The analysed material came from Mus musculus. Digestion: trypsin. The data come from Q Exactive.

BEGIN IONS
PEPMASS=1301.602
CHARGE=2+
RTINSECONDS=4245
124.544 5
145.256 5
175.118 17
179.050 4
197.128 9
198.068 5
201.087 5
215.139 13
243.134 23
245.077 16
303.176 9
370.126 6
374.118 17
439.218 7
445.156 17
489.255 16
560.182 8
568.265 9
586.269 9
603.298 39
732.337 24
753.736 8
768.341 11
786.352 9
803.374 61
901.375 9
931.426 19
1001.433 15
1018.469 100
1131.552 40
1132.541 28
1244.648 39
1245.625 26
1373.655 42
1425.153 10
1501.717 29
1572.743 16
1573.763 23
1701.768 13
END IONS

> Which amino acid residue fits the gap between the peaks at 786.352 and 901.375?
Between the peaks lies a gap of 115.023, matching aspartate (D), for which the residue mass is 115.027.

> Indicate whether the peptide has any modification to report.
None.

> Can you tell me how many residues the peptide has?
22 residues.

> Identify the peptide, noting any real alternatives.
ELVDEEADEAQELLSQAENWQR
Confidence: very high, 99%
Runners-up: none

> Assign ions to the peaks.
* 1018.469 = y8+
* 803.374 = y6+
* 1373.655 = y11+
* 1131.552 = y9+
* 603.298 = y4+
* 1244.648 = y10+
* 1501.717 = y12+
* 732.337 = y5+
* 243.134 = b2+
* 931.426 = y7+
* 445.156 = internal-DEEA
* 175.118 = y1+
* 374.118 = internal-DEE
* 489.255 = y3+
* 245.077 = internal-DE
* 1001.433 = y8-NH3+
* 215.139 = a2+
* 768.341 = b7-H2O+
* 901.375 = b8+
* 786.352 = b7+
* 568.265 = b5-H2O+
* 303.176 = y2+
* 586.269 = b5+
* 439.218 = b4-H2O+
* 201.087 = internal-EA

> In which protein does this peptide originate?
Laminin subunit alpha-4 (Lama4, P97927), residues 434 to 455.

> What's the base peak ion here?
m/z 1018.469 is labelled y8+, which refers to the last 8 residues (SQAENWQR), charge 1+.

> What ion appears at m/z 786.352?
The peak at m/z 786.352 is the ion b7+, which here means the first 7 residues (ELVDEEA), charge 1+.

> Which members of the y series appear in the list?
y1, y2, y3, y4, y5, y6, y7, y8, y9, y10, y11 and y12.